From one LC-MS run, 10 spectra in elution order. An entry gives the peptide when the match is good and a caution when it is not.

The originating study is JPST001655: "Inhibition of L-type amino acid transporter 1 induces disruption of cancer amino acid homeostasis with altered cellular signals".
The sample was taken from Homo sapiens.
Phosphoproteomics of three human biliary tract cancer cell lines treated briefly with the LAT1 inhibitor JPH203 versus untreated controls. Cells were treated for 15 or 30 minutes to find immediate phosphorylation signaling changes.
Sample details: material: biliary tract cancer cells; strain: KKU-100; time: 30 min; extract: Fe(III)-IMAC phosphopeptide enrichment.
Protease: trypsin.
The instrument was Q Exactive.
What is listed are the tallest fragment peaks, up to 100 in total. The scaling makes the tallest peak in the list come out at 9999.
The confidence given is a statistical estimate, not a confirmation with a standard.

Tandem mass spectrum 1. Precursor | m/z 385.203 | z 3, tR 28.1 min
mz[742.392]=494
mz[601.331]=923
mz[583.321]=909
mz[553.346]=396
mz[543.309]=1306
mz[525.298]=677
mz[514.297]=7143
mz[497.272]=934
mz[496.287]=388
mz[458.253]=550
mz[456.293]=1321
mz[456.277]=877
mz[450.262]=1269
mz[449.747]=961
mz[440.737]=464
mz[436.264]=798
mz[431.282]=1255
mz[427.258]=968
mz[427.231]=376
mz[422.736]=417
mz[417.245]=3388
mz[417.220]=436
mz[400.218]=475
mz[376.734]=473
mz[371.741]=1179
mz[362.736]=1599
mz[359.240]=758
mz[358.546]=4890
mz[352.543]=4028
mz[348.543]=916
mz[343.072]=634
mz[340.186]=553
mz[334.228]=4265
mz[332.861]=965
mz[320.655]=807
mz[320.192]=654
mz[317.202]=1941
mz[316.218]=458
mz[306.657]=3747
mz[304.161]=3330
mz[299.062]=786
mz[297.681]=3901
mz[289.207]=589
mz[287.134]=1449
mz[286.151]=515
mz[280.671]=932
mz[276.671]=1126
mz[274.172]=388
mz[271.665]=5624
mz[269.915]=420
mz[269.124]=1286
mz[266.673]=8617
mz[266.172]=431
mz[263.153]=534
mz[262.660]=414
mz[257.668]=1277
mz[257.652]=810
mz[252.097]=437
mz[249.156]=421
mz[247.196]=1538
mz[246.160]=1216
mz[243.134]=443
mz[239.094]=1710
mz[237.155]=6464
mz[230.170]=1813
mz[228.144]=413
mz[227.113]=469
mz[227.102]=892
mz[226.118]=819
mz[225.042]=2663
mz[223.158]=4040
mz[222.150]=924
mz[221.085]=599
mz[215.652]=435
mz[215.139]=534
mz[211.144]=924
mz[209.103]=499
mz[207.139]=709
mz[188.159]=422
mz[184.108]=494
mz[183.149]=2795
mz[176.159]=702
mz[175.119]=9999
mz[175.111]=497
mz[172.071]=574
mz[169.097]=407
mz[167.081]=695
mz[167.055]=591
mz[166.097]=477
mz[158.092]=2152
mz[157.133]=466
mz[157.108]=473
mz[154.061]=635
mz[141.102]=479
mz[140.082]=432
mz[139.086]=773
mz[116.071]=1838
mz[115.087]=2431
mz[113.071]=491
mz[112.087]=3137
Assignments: 175.12: y1, 304.16: y2, 417.25: y3, 514.30: y4, 257.65: y4^2, 317.20: b1, 237.16: b2^2, 320.66: b3^2, 157.11: y1-H2O, 158.09: y1-NH3, 286.15: y2-H2O, 287.13: y2-NH3, 400.22: y3-NH3, 496.29: y4-H2O, 497.27: y4-NH3, 583.32: y5-H3PO4, 456.28: b2-NH3, 271.67: b3-H3PO4^2, 320.19: b4-H3PO4^2, 376.73: b5-H3PO4^2, 289.21: a1, 352.54: prec-H3PO4^3, 340.19: internal-PIE, 112.09: Imm-R-NH3, 230.17: cleaved tag
Proposed sequence: [TMT6plex]-SRS[Phospho]PIER
Assignment confidence: 99%
Also possible: none found
Bonds covered: 6 of 6

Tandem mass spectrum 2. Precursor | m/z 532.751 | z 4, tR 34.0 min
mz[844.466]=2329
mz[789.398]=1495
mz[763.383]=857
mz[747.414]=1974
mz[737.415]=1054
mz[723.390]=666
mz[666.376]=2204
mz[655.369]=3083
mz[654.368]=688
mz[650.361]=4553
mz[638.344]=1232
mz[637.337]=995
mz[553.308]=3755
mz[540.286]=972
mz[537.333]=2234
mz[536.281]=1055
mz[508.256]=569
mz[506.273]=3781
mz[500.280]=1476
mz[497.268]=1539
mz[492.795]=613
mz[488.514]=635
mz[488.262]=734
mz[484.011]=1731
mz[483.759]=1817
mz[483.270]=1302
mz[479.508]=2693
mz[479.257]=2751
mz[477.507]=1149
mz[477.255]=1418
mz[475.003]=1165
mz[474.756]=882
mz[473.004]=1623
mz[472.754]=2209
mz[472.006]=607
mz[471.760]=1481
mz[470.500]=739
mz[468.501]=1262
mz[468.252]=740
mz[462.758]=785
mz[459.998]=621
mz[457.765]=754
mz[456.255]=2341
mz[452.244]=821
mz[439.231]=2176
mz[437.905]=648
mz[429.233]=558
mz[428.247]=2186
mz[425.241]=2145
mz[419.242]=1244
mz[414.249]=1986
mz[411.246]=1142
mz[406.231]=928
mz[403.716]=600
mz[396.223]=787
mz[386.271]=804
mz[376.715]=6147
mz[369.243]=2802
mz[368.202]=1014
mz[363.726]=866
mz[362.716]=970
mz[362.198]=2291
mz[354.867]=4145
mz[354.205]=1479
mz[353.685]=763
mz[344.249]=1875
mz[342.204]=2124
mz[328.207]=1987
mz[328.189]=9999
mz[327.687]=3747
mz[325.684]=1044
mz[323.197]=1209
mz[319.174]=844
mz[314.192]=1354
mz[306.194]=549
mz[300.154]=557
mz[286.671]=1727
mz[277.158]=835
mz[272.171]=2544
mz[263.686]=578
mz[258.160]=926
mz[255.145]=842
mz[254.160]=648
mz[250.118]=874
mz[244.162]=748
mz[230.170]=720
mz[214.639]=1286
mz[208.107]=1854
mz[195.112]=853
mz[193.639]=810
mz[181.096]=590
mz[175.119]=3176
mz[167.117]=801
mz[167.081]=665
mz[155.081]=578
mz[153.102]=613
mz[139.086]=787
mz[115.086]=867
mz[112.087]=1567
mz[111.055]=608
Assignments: 175.12: y1, 272.17: y2, 214.64: y3^2, 654.37: y5, 327.69: y5^2, 386.27: b1, 193.64: b1^2, 342.20: b4^2, 428.25: b6^2, 471.76: b7^2, 254.16: y2-H2O, 255.15: y2-NH3, 411.25: y3-NH3, 540.29: y4-NH3, 637.34: y5-NH3, 319.17: y5-NH3^2, 723.39: y6-H3PO4, 362.20: y6-H3PO4^2, 537.33: b3-NH3, 666.38: b4-NH3, 737.42: b5-NH3, 419.24: b6-H2O^2, 462.76: b7-H2O^2, 506.27: b8-H3PO4^2, 508.26: prec-H3PO4^4, 112.09: Imm-R-NH3, 230.17: cleaved tag
Proposed sequence: [TMT6plex]-RPAEATSS[Phospho]PTS[Phospho]PERPR
Assignment confidence: 60%
Also possible: [TMT6plex]-RPAEATS[Phospho]SPTS[Phospho]PERPR - 20%; [TMT6plex]-RPAEAT[Phospho]SSPTS[Phospho]PERPR - 15%
The peaks do not settle the modification site.

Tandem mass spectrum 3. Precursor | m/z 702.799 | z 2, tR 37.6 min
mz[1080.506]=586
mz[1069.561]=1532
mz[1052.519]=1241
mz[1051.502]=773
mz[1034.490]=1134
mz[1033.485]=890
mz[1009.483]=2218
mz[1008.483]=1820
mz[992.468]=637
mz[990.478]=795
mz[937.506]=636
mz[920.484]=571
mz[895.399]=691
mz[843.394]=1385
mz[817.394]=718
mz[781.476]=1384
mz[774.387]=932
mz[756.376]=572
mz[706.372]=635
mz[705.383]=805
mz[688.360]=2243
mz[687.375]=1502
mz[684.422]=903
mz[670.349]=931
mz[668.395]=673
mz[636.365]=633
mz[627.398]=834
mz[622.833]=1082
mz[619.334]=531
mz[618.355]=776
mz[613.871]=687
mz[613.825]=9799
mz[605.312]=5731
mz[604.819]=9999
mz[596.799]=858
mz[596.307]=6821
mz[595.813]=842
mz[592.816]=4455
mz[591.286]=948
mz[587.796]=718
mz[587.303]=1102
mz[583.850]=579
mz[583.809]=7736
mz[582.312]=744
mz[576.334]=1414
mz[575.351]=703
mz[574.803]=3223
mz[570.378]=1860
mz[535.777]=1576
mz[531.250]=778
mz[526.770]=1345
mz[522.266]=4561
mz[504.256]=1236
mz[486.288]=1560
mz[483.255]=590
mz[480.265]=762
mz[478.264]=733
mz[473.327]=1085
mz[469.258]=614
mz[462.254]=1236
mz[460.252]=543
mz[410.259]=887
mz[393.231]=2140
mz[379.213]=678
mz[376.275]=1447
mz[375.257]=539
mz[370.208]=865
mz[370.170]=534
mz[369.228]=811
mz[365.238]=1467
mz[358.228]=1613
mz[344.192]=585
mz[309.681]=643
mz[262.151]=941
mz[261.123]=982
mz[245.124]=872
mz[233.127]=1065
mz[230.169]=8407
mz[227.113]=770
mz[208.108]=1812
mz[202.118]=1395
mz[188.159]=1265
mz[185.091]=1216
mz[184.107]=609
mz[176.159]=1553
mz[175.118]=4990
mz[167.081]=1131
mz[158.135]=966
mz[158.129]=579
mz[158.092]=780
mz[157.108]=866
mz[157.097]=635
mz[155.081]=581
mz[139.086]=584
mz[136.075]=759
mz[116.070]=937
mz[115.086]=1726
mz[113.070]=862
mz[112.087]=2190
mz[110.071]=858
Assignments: 175.12: y1, 262.15: y2, 522.27: y4, 393.23: b1, 157.11: y1-H2O, 158.09: y1-NH3, 245.12: y2-NH3, 504.26: y4-H2O, 591.29: y5-H3PO4, 462.25: b2-H3PO4, 618.36: b3-H3PO4, 365.24: a1, 112.09: Imm-R-NH3, 136.08: Imm-Y, 230.17: cleaved tag
Proposed sequence: [TMT6plex]-YS[Phospho]RS[Phospho]PYSR
Assignment confidence: 65%
Also possible: [TMT6plex]-YSRS[Phospho]PYS[Phospho]R - 20%; [TMT6plex]-YSRS[Phospho]PY[Phospho]SR - 5%
The peaks do not settle the modification site.

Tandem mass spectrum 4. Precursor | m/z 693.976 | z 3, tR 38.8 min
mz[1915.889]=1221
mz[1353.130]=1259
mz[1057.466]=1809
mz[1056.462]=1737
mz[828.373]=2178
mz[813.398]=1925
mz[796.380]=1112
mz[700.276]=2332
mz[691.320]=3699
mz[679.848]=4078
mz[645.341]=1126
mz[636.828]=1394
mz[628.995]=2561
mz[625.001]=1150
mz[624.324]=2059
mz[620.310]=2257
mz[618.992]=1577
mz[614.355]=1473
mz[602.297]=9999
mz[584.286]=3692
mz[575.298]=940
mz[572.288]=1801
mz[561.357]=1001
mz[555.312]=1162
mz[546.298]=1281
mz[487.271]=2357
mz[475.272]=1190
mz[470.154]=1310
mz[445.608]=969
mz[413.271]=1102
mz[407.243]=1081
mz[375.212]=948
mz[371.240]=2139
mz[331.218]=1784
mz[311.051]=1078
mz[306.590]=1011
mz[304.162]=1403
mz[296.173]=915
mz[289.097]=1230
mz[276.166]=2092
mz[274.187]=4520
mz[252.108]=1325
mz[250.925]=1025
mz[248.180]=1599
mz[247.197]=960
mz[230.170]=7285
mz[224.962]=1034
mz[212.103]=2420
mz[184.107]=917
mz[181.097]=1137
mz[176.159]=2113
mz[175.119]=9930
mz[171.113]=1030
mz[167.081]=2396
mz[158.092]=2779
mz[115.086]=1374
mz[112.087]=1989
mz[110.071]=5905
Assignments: 175.12: y1, 274.19: y2, 691.32: y5, 828.37: y6, 1056.46: y8, 331.22: b1, 700.28: b4, 158.09: y1-NH3, 487.27: b3-H3PO4, 602.30: b4-H3PO4, 813.40: b6-H3PO4, 110.07: Imm-H, 112.09: Imm-R-NH3, 230.17: cleaved tag, 1057.47: y8 iso1
Proposed sequence: [TMT6plex]-TSS[Phospho]DPNLNNHC[Carbamidomethyl]QEVR
Assignment confidence: 60%
Also possible: [TMT6plex]-TS[Phospho]SDPNLNNHC[Carbamidomethyl]QEVR - 40%
The peaks do not settle the modification site.

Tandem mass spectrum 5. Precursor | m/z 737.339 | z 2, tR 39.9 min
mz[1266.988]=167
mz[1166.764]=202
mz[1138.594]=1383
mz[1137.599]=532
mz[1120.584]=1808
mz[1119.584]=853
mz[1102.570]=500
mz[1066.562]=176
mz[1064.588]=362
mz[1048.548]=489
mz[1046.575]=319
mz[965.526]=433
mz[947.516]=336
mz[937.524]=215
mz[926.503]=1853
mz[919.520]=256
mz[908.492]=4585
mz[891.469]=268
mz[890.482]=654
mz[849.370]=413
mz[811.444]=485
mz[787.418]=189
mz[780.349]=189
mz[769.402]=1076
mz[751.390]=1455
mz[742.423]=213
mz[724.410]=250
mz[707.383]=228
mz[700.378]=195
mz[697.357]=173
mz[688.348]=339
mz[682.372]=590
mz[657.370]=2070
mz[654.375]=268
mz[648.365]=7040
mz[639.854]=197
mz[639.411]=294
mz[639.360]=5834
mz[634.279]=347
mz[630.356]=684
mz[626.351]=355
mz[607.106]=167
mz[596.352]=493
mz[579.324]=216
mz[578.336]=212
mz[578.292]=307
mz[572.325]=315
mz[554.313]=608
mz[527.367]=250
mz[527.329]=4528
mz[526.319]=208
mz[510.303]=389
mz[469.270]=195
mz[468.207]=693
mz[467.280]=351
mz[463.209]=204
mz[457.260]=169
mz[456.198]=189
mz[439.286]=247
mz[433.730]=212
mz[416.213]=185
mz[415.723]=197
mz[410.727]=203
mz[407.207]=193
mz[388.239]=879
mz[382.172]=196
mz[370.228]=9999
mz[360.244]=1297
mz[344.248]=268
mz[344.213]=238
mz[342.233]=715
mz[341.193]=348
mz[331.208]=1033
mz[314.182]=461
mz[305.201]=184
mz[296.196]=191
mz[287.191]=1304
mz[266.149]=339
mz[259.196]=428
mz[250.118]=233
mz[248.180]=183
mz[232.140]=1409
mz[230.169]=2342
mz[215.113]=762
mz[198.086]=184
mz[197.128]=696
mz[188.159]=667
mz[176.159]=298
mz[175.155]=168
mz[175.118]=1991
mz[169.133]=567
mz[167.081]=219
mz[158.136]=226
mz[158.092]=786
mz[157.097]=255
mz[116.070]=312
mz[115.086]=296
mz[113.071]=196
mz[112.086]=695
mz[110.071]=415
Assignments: 175.12: y1, 232.14: y2, 331.21: y3, 527.33: y5, 287.19: b1, 468.21: b2, 780.35: b5, 158.09: y1-NH3, 215.11: y2-NH3, 314.18: y3-NH3, 510.30: y5-NH3, 596.35: y6-H3PO4, 724.41: y7-H3PO4, 811.44: y8-H3PO4, 908.49: y9-H3PO4, 370.23: b2-H3PO4, 467.28: b3-H3PO4, 554.31: b4-H3PO4, 634.28: b4-H2O, 682.37: b5-H3PO4, 849.37: b6-H3PO4, 259.20: a1, 688.35: prec-H3PO4^2, 157.10: internal-VG, 169.13: internal-PV-CO, 197.13: internal-PV, 296.20: internal-PVV, 112.09: Imm-R-NH3, 230.17: cleaved tag
Proposed sequence: [TMT6plex]-GT[Phospho]PSQS[Phospho]PVVGR
Assignment confidence: 99%
Also possible: none found
Bonds covered: 7 of 10

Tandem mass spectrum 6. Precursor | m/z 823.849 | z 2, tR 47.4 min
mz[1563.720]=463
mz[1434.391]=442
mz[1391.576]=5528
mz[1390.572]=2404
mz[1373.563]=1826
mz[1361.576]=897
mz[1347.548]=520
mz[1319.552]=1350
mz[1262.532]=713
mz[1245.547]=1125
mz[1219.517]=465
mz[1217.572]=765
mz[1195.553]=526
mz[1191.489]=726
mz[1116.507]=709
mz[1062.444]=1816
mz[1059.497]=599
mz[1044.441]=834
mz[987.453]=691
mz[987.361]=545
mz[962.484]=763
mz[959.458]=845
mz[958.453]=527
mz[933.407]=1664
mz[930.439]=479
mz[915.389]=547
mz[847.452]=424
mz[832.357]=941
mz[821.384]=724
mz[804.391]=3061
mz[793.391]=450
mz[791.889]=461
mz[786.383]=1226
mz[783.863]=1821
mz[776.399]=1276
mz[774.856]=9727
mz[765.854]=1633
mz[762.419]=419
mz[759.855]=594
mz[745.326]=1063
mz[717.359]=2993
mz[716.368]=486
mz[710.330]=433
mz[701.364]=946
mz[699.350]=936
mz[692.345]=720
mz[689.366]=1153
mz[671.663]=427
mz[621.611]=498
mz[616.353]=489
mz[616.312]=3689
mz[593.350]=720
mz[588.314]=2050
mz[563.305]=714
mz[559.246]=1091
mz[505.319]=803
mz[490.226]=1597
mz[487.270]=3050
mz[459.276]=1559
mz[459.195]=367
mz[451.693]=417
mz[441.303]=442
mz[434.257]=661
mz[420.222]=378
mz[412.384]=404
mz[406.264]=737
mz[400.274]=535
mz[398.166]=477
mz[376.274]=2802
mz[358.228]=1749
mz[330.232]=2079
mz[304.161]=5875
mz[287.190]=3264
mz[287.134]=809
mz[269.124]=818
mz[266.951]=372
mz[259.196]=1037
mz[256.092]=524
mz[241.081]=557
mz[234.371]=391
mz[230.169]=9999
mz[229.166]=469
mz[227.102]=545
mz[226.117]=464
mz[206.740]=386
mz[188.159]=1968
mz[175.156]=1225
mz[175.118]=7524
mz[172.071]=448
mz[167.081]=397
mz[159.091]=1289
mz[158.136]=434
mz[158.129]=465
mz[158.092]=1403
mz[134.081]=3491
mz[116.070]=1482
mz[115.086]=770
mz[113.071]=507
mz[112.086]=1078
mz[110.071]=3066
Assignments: 175.12: y1, 304.16: y2, 490.23: y4, 287.19: b1, 358.23: b2, 487.27: b3, 616.31: b4, 717.36: b5, 804.39: b6, 158.09: y1-NH3, 287.13: y2-NH3, 559.25: y5-H3PO4, 745.33: y6-H3PO4, 832.36: y7-H3PO4, 933.41: y8-H3PO4, 1062.44: y9-H3PO4, 1191.49: y10-H3PO4, 1262.53: y11-H3PO4, 699.35: b5-H2O, 786.38: b6-H2O, 1059.50: b8-H3PO4, 1116.51: b9-H3PO4, 1245.55: b10-H3PO4, 259.20: a1, 330.23: a2, 459.28: a3, 588.31: a4, 689.37: a5, 776.40: a6, 774.86: prec-H3PO4^2, 112.09: Imm-R-NH3, 159.09: Imm-W, 230.17: cleaved tag
Proposed sequence: [TMT6plex]-GAEETSWS[Phospho]GEER
Assignment confidence: 99%
Also possible: none found
Bonds covered: 9 of 11

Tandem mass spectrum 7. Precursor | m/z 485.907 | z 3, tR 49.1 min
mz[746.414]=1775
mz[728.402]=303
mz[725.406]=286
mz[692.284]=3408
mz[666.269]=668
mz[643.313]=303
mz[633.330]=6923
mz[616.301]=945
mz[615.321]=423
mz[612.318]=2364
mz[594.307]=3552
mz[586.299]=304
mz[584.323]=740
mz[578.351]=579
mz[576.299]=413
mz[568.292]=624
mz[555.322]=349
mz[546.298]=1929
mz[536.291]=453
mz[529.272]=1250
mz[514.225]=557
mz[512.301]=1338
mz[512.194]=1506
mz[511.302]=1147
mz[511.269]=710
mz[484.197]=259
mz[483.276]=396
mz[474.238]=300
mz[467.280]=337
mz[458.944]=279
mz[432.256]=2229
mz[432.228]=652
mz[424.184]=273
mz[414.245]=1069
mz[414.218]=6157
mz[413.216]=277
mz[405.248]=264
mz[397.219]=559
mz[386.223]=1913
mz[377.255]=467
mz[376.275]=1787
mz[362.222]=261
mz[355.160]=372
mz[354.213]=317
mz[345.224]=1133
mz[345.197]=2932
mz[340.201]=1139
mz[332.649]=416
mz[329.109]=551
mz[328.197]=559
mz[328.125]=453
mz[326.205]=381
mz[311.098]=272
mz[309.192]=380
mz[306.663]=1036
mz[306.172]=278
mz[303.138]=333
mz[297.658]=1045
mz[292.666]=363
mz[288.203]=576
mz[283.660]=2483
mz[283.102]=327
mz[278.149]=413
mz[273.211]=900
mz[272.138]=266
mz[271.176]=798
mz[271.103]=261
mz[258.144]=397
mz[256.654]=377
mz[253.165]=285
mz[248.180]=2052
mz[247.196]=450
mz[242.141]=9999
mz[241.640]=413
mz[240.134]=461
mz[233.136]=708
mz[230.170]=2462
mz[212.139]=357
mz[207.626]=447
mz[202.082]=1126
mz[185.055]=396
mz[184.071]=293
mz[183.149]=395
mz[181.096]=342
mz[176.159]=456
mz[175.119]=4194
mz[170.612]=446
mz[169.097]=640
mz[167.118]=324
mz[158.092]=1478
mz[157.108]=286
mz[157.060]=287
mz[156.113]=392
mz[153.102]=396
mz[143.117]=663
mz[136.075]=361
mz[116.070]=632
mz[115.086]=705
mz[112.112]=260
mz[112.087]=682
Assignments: 175.12: y1, 288.20: y2, 345.22: y3, 432.26: y4, 546.30: y5, 633.33: y6, 746.41: y7, 345.20: b1, 512.19: b2, 157.11: y1-H2O, 158.09: y1-NH3, 271.18: y2-NH3, 328.20: y3-NH3, 414.25: y4-H2O, 207.63: y4-H2O^2, 529.27: y5-NH3, 615.32: y6-H2O, 616.30: y6-NH3, 728.40: y7-H2O, 414.22: b2-H3PO4, 511.27: b3-H3PO4, 612.32: b4-H3PO4, 692.28: b4-H2O, 725.41: b5-H3PO4, 484.20: a2, 184.07: internal-SN-H2O, 202.08: internal-SN, 240.13: internal-SGI-H2O, 258.14: internal-SGI, 112.09: Imm-R-NH3, 230.17: cleaved tag
Proposed sequence: [TMT6plex]-DS[Phospho]PTLSNSGIR
Assignment confidence: 99%
Also possible: none found
Bonds covered: 9 of 10

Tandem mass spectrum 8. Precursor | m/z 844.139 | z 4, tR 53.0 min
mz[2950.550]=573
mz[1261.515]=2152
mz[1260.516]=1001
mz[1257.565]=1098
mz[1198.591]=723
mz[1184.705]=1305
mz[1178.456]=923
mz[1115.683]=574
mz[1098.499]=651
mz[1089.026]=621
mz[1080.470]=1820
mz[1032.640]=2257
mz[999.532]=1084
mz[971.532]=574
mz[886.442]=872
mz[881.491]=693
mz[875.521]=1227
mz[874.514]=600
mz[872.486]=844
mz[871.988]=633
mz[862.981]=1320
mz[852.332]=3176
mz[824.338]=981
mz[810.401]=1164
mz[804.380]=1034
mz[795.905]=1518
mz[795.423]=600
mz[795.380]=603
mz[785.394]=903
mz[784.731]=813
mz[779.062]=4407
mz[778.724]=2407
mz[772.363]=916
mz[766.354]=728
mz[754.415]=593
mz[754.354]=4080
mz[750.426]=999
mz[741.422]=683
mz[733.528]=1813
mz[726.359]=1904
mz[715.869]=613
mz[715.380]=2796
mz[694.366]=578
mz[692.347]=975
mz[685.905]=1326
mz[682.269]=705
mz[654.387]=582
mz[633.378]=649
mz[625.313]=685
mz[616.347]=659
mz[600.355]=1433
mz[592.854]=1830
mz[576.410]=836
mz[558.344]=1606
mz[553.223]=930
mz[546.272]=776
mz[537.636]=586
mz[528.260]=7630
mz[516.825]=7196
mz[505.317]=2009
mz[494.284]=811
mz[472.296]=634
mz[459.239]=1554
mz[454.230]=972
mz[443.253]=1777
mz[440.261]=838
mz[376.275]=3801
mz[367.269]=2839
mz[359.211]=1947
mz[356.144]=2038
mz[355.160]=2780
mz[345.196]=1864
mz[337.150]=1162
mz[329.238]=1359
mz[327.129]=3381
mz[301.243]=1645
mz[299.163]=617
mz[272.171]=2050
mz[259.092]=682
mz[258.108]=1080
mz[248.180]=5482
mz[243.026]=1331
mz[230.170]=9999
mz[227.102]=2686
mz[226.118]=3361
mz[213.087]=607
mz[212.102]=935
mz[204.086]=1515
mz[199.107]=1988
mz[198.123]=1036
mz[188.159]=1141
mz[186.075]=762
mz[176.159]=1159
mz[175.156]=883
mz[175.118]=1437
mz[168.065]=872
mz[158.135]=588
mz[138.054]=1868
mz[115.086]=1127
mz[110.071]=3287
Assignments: 376.28: y1, 733.53: y2, 367.27: y2^2, 1032.64: y5, 516.83: y5^2, 694.37: y8^2, 345.20: b1, 459.24: b2, 852.33: b5, 1178.46: b8, 1115.68: y6-H3PO4, 558.34: y6-H3PO4^2, 871.99: y12-H3PO4^2, 528.26: b3-H3PO4, 625.31: b4-H3PO4, 754.35: b5-H3PO4, 1080.47: b8-H3PO4, 824.34: a5, 327.13: internal-PND, 337.15: internal-EPQ-H2O, 355.16: internal-EPQ, 356.14: internal-PEE, 454.23: internal-PQEV, 553.22: internal-PEPND, 682.27: internal-PNDPEE, 230.17: cleaved tag, 872.49: y12-H3PO4^2 iso1
Proposed sequence: [TMT6plex]-DNS[Phospho]PEPNDPEEPQEVSST[Phospho]PSDK[TMT6plex]K[TMT6plex]
Assignment confidence: 98%
Also possible: none found
Bonds covered: 8 of 22

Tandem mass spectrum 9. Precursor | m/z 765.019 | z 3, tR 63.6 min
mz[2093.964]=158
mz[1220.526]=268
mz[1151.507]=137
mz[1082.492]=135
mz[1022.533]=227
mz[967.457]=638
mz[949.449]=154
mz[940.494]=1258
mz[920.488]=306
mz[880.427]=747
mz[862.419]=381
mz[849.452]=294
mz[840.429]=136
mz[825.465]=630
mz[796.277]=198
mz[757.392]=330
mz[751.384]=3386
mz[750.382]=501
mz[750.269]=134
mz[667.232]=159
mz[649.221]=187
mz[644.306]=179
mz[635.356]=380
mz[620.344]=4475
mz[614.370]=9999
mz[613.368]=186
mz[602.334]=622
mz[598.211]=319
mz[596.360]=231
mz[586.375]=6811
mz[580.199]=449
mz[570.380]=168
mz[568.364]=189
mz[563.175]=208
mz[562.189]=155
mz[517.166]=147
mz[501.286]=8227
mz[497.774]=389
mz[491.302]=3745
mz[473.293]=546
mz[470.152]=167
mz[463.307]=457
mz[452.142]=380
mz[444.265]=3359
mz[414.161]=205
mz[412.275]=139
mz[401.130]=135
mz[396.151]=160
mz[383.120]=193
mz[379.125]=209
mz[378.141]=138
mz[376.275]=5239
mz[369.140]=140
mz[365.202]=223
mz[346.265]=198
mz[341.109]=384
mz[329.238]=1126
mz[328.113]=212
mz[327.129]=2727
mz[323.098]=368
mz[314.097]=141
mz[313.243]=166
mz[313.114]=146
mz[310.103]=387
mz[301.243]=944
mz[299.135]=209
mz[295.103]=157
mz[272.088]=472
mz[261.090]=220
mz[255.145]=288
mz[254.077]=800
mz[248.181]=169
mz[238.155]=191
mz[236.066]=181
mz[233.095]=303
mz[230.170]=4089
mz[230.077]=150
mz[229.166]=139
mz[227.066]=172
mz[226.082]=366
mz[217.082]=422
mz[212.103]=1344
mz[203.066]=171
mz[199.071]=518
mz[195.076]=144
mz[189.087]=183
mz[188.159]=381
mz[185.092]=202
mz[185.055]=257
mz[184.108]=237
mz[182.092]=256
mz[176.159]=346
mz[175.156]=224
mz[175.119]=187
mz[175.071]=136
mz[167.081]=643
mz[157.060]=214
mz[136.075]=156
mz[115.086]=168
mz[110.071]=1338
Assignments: 376.28: y1, 463.31: y2, 635.36: y4, 750.38: y5, 849.45: y6, 920.49: y7, 644.31: b4-H3PO4, 757.39: b5-H3PO4, 110.07: Imm-H, 230.17: cleaved tag
Proposed sequence: [TMT6plex]-SEES[Phospho]LTS[Phospho]LHAVDGDSK[TMT6plex]
Assignment confidence: 45%
Also possible: [TMT6plex]-SEES[Phospho]LT[Phospho]SLHAVDGDSK[TMT6plex] - 20%; [TMT6plex]-SEESLT[Phospho]S[Phospho]LHAVDGDSK[TMT6plex] - 15%; [TMT6plex]-S[Phospho]EESLTS[Phospho]LHAVDGDSK[TMT6plex] - 5%
The peaks do not settle the modification site.

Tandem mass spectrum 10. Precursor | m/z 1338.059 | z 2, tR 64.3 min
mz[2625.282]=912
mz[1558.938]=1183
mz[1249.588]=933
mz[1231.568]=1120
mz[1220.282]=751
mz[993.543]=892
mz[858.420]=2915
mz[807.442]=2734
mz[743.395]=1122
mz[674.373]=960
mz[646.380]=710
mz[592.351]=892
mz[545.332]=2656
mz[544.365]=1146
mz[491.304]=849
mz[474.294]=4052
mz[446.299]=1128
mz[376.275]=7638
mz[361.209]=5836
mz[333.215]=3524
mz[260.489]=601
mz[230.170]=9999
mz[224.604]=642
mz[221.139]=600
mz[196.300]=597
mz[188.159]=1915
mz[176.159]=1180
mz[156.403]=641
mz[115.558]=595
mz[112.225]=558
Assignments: 376.28: y1, 491.30: y2, 592.35: y3, 807.44: y5, 993.54: y7, 361.21: b1, 474.29: b2, 545.33: b3, 674.37: b4, 743.40: b5-H3PO4, 858.42: b6-H3PO4, 333.22: a1, 446.30: a2, 646.38: a4, 230.17: cleaved tag
Proposed sequence: [TMT6plex]-MLAES[Phospho]DES[Phospho]GDEESVSQTDK[TMT6plex]
Assignment confidence: 90%
Also possible: [TMT6plex]-MLAES[Phospho]DESGDEES[Phospho]VSQTDK[TMT6plex] - 5%
The peaks do not settle the modification site.
Bonds covered: 9 of 18